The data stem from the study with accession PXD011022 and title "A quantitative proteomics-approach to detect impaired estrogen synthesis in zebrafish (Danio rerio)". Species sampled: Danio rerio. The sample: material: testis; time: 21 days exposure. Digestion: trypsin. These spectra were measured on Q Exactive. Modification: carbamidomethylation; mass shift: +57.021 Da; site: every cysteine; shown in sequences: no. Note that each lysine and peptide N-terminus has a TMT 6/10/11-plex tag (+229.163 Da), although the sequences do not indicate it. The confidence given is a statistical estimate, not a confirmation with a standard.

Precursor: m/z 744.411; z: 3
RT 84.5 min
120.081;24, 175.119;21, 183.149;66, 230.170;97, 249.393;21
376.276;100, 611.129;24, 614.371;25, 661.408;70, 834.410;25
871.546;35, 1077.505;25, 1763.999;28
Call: FEVGDGENLGLPLGVEK
Estimated probability: 90%
Modified residues: only the fixed ones | Chemical formula: C95[13C]8H165N21[15N]2O31 | Calculated monoisotopic mass: 2230.2251 Da | Explained intensity: 63%
Fragment ions:
ion	m/z
immonium F	120.08
tag ion	230.17
y1	376.28
y4	661.41
y6	871.55
b8	1077.51